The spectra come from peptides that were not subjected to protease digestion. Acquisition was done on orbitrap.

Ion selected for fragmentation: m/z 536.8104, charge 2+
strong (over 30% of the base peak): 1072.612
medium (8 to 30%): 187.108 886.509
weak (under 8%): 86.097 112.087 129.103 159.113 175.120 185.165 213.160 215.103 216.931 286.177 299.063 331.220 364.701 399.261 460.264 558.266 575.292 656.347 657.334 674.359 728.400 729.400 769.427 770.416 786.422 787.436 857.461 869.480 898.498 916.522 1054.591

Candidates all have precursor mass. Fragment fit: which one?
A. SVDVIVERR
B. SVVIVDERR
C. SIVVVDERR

Select B (SVVIVDERR). The b and y ion matches total 6 for A, 11 for B and 7 for C.

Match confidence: high
Fragment annotation: L/I immonium = 86.097, R-NH3 immonium = 112.087, a2 = 159.113, y1 = 175.120, b2 = 187.108, b3 = 286.177, y2 = 331.220, b4 = 399.261, y3 = 460.264, y4-NH3 = 558.266, y4 = 575.292, y5-H2O = 656.347, y5-NH3 = 657.334, y5 = 674.359, y6-H2O = 769.427, y6-NH3 = 770.416, y6 = 787.436, y7-NH3 = 869.480, y7 = 886.509, b8 = 898.498, precursor = 1072.612